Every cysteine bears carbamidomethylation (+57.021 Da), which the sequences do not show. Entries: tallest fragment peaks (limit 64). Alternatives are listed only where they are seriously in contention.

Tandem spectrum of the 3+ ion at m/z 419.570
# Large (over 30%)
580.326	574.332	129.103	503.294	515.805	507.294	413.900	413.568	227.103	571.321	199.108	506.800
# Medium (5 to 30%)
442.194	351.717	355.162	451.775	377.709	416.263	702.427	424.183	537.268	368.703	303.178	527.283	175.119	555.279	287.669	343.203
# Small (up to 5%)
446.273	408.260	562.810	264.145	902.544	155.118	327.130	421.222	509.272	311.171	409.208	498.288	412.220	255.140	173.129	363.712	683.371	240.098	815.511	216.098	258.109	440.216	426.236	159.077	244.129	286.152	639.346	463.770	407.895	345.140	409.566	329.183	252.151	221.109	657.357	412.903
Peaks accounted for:
y10 2+: 580.326
y5: 574.332
y4: 503.294
y9 2+: 515.805
y9-NH3 2+: 507.294
p-NH3 3+: 413.900
p-H2O 3+: 413.568
b2: 227.103
y10-H2O 2+: 571.321
a2: 199.108
y9-H2O 2+: 506.800
b4: 442.194
y6 2+: 351.717
b3: 355.162
y8 2+: 451.775
b7 2+: 377.709
y3: 416.263
y6: 702.427
b4-H2O: 424.183
b5-H2O: 537.268
b7-H2O 2+: 368.703
y2: 303.178
a5: 527.283
y1: 175.119
b5: 555.279
y5 2+: 287.669
y6-NH3 2+: 343.203
y7 2+: 408.260
y8: 902.544
internal EQS-H2O: 327.130
b8 2+: 421.222
internal QSI-H2O: 311.171
b8-H2O 2+: 412.220
b6: 683.371
internal EQ-H2O: 240.098
y7: 815.511
internal QS: 216.098
internal EQ: 258.109
internal AS: 159.077
y2-NH3: 286.152
internal EQS: 345.140
internal QSI: 329.183
y4 2+: 252.151
Top candidate: PEQSIKASLQR
Chance of being right: 0.99
PTMs: none; Monoisotopic mass: 1255.6884 Da; Intensity explained: 87%; Bond coverage: 10 of 10; Residues the ladder does not order: none

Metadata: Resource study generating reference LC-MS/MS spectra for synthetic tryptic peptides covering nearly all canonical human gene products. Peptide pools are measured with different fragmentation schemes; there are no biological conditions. Recorded for this sample: run type: standard. Ion dissociation was performed by HCD. No biological sample was used; the peptides were synthesised.